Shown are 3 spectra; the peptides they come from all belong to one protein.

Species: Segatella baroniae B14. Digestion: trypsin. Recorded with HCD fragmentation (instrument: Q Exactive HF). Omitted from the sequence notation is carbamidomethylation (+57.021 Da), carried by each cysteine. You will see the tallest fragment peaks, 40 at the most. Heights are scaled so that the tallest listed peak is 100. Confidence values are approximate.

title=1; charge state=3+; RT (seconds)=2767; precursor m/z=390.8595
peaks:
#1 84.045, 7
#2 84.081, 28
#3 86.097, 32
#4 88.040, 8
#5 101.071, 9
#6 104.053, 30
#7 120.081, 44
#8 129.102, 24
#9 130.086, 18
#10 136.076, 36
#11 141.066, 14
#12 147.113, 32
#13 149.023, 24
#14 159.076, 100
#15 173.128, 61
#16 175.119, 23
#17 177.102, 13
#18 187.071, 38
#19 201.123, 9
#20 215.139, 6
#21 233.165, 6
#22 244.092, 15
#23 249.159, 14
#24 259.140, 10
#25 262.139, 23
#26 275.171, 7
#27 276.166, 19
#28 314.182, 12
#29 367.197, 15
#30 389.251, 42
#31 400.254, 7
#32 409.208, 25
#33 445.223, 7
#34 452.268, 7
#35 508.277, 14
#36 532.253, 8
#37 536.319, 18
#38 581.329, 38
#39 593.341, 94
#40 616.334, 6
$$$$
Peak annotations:
147.11  y1 +K
262.14  y2 +D
409.21  y3 +F
508.28  y4 +V
314.18  b3 +KGQ
445.22  b4 +M
532.25  b5 +S
129.10  y1-H2O
130.09  y1-NH3
84.05  immonium Q-NH3
84.08  immonium K-NH3
88.04  immonium D
101.07  immonium Q
104.05  immonium M
120.08  immonium F
Sequence: KGQMSMVFDK, confident
Likely also present: DAGFLTR, charge 2, m/z 390.21; its peaks: y1 175.12, b2 187.07, b3 244.09, y2 276.17, y3 389.25, y4 536.32, y5 593.34

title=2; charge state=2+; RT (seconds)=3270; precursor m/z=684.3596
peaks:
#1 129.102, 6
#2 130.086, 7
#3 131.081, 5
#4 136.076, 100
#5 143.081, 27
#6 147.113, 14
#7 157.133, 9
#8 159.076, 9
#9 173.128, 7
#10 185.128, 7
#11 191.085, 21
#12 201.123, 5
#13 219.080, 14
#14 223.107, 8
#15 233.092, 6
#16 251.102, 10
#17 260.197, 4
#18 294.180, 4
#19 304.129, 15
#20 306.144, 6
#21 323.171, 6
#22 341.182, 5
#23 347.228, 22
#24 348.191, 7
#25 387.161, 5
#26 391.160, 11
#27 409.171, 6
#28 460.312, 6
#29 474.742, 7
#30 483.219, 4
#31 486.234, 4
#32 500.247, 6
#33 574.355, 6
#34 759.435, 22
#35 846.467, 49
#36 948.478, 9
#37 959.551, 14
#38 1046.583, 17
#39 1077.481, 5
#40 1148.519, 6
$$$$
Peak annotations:
147.11  y1 +K
260.20  y2 +L
347.23  y3 +S
460.31  y4 +I
574.36  y5 +N
759.44  y7 +GQ
846.47  y8 +S
959.55  y9 +L
1046.58  y10 +S
159.08  b2 +GT
409.17  b4 +YS
129.10  y1-H2O
130.09  y1-NH3
304.13  b3-H2O
391.16  b4-H2O
131.08  a2
173.13  int. SL-CO
201.12  int. SL
223.11  int. YS-CO
233.09  int. YS-H2O
251.10  int. YS
387.16  int. SGQN
136.08  immonium Y
Sequence: GTYSLSGQNISLK, confident

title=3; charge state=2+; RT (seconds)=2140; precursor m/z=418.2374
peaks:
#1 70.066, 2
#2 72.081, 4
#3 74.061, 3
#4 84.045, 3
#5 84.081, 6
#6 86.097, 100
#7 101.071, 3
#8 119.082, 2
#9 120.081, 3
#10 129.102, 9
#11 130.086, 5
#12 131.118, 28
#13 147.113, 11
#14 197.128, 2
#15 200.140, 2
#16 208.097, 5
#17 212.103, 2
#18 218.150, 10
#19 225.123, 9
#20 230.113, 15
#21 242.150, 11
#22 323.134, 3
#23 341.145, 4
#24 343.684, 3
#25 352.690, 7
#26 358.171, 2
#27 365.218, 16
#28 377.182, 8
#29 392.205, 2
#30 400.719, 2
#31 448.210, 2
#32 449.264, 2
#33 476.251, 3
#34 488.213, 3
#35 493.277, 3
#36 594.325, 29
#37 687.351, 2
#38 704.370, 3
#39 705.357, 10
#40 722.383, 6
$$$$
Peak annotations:
147.11  y1 +K
218.15  y2 +A
365.22  y3 +F
493.28  y4 +Q
594.33  y5 +T
722.38  y6 +Q
242.15  b2 +LQ
129.10  y1-H2O
130.09  y1-NH3
200.14  y2-H2O
476.25  y4-NH3
704.37  y6-H2O
705.36  y6-NH3
352.69  y6-H2O(2+)
225.12  b2-NH3
212.10  int. QT-H2O
230.11  int. QT
358.17  int. QTQ
377.18  int. TQF
74.06  immonium T
84.05  immonium Q-NH3
84.08  immonium K-NH3
86.10  immonium L/I
101.07  immonium Q
120.08  immonium F
Sequence: LQTQFAK, confident

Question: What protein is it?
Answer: DUF4923 domain-containing protein (PBR_0721, D8DW53).

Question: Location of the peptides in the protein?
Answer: LQTQFAK (102-108), KGQMSMVFDK (113-122), GTYSLSGQNISLK (137-149).

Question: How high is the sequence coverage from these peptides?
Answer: They account for 30 of the protein's 213 residues (14%).